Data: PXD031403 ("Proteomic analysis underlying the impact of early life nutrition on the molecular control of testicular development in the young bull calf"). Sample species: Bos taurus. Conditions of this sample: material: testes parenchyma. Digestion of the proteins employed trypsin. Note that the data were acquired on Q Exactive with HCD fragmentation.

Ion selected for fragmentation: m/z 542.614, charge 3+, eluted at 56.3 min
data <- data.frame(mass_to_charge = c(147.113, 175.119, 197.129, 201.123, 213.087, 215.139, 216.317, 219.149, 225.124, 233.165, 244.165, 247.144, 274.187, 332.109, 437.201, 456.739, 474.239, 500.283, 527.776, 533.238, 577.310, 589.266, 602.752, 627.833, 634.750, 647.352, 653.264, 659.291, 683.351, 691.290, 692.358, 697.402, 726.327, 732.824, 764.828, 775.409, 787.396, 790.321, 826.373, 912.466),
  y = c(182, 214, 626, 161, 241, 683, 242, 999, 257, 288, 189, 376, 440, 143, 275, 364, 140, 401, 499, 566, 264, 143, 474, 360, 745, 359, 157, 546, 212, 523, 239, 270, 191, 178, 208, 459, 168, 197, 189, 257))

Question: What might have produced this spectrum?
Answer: ELETVAAHQFPEVR (prob. 0.99)

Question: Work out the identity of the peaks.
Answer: y1+ (175.12), a2+ (215.14), b2-H2O+ (225.12), y2+ (274.19), y7++ (456.74), y4+ (500.28), y9++ (527.78), y10++ (577.31), y11++ (627.83), y5+ (647.35), y12-H2O++ (683.35), y12++ (692.36), y6+ (775.41), y7+ (912.47)

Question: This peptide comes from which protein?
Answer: BOS complex subunit NCLN (NCLN, A0AAA9TFI9), residues 340 to 353.

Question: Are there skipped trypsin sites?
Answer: No.